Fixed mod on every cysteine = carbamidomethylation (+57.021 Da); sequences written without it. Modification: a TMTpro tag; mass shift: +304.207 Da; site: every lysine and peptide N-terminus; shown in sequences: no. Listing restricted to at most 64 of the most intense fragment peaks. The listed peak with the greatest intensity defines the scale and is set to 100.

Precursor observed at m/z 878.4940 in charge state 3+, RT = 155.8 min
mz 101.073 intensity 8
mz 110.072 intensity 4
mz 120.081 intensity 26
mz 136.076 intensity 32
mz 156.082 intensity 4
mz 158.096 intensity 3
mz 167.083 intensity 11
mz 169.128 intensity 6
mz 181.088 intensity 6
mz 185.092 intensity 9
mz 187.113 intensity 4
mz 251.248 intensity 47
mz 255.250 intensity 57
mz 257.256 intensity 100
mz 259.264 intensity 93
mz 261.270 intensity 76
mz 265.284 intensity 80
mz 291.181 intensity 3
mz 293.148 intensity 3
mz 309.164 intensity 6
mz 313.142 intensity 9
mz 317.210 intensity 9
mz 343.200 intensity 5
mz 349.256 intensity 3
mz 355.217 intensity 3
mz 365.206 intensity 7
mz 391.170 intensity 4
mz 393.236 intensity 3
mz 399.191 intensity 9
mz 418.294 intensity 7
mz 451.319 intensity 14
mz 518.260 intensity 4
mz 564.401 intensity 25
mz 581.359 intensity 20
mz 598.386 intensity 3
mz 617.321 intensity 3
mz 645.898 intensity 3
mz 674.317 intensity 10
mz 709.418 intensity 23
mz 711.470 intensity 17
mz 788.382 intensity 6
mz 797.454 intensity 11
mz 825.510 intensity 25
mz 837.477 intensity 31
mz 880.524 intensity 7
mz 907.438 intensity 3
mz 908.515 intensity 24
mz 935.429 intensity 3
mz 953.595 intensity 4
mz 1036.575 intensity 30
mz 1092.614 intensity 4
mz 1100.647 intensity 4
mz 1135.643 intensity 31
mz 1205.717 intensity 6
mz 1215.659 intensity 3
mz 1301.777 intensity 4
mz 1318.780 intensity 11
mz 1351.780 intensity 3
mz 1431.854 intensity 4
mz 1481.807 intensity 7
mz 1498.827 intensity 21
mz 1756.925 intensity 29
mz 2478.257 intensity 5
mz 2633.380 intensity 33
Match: LYQQAQVPSVDFQNFLK (high)
Modified residues: only the fixed ones
Elemental formula: C110[13C]14H191N25[15N]4O33
Calculated monoisotopic mass: 2632.4510 Da
Error: +3.5 ppm
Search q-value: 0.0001
Neutral mass: 2632.460 Da
Labelled peaks: immonium F 120.081, immonium Y 136.076, b1 418.294, y1 451.319, y2 564.401, b2 581.359, int. PSVDFQ 674.317, b3 709.418, y3 711.470, y4 825.510, b4 837.477, a5 880.524, b5 908.515, b6 1036.575, y6 1100.647, b7 1135.643, y7 1215.659, y10-NH3 1481.807, y10 1498.827

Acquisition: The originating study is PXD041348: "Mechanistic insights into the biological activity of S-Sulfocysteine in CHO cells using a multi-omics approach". Derived from Cricetulus griseus. The sample: run type: fraction series; strain: CHO-K1 GS; material: cells; extract: tryptic peptides, high pH reversed-phase fraction; fraction: fraction 4. Digestion protease: trypsin. For these measurements the instrument was timsTOF Pro.